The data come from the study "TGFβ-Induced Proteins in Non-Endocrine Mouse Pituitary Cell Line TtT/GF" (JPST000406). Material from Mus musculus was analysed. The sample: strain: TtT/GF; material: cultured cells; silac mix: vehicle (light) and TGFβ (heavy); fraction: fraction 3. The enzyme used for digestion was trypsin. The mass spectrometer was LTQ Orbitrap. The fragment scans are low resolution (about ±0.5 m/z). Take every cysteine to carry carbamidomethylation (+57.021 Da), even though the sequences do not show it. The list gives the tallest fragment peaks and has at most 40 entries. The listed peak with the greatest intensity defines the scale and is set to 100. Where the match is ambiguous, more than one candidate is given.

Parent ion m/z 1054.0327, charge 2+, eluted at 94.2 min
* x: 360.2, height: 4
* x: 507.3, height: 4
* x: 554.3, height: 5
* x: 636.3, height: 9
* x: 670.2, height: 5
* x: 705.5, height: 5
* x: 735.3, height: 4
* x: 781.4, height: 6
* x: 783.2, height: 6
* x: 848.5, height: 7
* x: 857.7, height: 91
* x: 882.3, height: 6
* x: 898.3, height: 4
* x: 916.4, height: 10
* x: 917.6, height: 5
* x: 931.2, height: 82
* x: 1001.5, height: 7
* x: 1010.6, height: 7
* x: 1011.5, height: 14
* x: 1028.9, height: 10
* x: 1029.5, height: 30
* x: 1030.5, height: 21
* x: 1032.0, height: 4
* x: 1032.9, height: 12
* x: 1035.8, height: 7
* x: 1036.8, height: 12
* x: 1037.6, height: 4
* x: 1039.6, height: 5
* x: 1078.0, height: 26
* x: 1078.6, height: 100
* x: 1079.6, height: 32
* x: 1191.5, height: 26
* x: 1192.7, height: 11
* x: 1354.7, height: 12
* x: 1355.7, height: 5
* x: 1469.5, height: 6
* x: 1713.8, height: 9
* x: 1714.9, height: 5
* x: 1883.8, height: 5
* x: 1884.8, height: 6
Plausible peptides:
1) FVFPFDYLPAEQVCAVAK[+6.0201]: 99%
Modified residues: a heavy SILAC label on K18 | Elemental formula: C95[13C]6H145N21O26S | Theoretical neutral mass: 2106.0592 Da | Precursor error: -3.9 ppm | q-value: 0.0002 | Species: Mus musculus | Measured neutral mass: 2106.051 Da | Residues the ladder does not order: F1-V2, P4-D6, P9-E11, Q12-V13, C14-V16, A17-K18
Fragment annotation:
* x: 360.2, height: 4, assignment: none
* x: 507.3, height: 4, assignment: none
* x: 554.3, height: 5, assignment: y(5)
* x: 636.3, height: 9, assignment: y(6)-NH3
* x: 670.2, height: 5, assignment: none
* x: 705.5, height: 5, assignment: none
* x: 735.3, height: 4, assignment: b(6)-H2O
* x: 781.4, height: 6, assignment: y(7)
* x: 783.2, height: 6, assignment: none
* x: 848.5, height: 7, assignment: y(15)-H2O++
* x: 857.7, height: 91, assignment: y(15)++
* x: 882.3, height: 6, assignment: none
* x: 898.3, height: 4, assignment: b(7)-H2O
* x: 916.4, height: 10, assignment: b(7)
* x: 917.6, height: 5, assignment: b(7) iso1
* x: 931.2, height: 82, assignment: y(16)++
* x: 1001.5, height: 7, assignment: a(8)
* x: 1010.6, height: 7, assignment: none
* x: 1011.5, height: 14, assignment: b(8)-H2O
* x: 1028.9, height: 10, assignment: none
* x: 1029.5, height: 30, assignment: b(8)
* x: 1030.5, height: 21, assignment: b(8) iso1
* x: 1032.0, height: 4, assignment: none
* x: 1032.9, height: 12, assignment: none
* x: 1035.8, height: 7, assignment: none
* x: 1036.8, height: 12, assignment: none
* x: 1037.6, height: 4, assignment: none
* x: 1039.6, height: 5, assignment: none
* x: 1078.0, height: 26, assignment: none
* x: 1078.6, height: 100, assignment: y(10)
* x: 1079.6, height: 32, assignment: y(10) iso1
* x: 1191.5, height: 26, assignment: y(11)
* x: 1192.7, height: 11, assignment: y(11) iso1
* x: 1354.7, height: 12, assignment: y(12)
* x: 1355.7, height: 5, assignment: y(12) iso1
* x: 1469.5, height: 6, assignment: none
* x: 1713.8, height: 9, assignment: b(14) or y(15)
* x: 1714.9, height: 5, assignment: none
* x: 1883.8, height: 5, assignment: b(16)
* x: 1884.8, height: 6, assignment: b(16) iso1